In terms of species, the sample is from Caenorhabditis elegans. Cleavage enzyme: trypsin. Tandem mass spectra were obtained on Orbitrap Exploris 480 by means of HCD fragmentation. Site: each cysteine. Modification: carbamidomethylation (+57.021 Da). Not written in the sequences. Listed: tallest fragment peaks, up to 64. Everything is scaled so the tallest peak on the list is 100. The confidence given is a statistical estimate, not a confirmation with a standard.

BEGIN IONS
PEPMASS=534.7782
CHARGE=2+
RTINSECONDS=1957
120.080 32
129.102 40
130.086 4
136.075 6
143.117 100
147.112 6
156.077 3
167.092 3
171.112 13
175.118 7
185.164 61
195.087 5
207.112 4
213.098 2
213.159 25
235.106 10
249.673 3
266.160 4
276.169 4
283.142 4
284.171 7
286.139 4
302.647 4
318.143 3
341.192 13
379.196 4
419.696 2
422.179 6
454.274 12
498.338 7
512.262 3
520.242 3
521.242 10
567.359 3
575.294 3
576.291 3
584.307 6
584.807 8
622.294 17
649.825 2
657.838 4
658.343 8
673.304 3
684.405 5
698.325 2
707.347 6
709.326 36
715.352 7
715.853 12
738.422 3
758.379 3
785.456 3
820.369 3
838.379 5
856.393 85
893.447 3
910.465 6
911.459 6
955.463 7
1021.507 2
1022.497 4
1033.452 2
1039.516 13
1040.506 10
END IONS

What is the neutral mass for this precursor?
1067.542 Da. Working: subtract the proton mass 1.00728 from the m/z, then multiply by 2.

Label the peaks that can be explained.
120.08 → immonium F
175.12 → y1
185.16 → a2
207.11 → internal FS-CO
213.16 → b2
235.11 → internal FS
302.65 → y5-H2O++
419.70 → y7-H2O++
422.18 → y3
521.24 → y4
622.29 → y5
709.33 → y6
838.38 → y7-H2O
856.39 → y7
955.46 → y8

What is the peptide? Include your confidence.
LVFSTVCSR (almost certain)

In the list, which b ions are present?
b2.

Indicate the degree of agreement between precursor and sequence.
m/z (calc) = 534.7790; error = -1.4 ppm.

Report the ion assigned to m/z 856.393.
m/z 856.393 is due to y7, that is, the last 7 residues (FSTVCSR), charge 1+.

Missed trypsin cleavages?
Zero.